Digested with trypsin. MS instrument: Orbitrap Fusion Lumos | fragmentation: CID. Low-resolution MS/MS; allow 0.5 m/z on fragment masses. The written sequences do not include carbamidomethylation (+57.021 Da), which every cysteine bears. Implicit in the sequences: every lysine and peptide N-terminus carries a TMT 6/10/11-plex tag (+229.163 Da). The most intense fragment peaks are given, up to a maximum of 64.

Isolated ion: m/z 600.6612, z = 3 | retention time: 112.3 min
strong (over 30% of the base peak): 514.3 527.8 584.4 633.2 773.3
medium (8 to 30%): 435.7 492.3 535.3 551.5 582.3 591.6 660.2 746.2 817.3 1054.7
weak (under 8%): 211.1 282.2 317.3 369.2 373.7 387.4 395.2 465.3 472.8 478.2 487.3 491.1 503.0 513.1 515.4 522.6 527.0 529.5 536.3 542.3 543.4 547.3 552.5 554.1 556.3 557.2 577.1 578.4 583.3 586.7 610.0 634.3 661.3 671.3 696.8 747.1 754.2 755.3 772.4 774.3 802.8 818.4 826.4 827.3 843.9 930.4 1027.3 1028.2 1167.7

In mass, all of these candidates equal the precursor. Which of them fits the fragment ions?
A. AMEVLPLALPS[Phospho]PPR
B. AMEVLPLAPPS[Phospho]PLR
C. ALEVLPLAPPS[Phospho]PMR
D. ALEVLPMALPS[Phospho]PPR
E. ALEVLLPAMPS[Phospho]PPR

Answer: A

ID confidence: 99%
Assignments:
y_3+ 369.2
y_5+ 633.2
y_5++ 317.3
y_6+ 746.2
y_6++ 373.7
y_7+ 817.3
y_8+ 930.4
y_9+ 1027.3
y_9++ 514.3
b_4+ 660.2
b_5+ 773.3
b_6++ 435.7
b_7++ 492.3
b_8+ 1054.7
b_8++ 527.8
b_9+ 1167.7
b_9++ 584.4
y_5-H3PO4+ 535.3
y_9-H3PO4++ 465.3
y_5+ iso1 634.3
b_4+ iso1 661.3
y_6+ iso1 747.1
b_5+ iso1 774.3
y_7+ iso1 818.4
y_9+ iso1 1028.2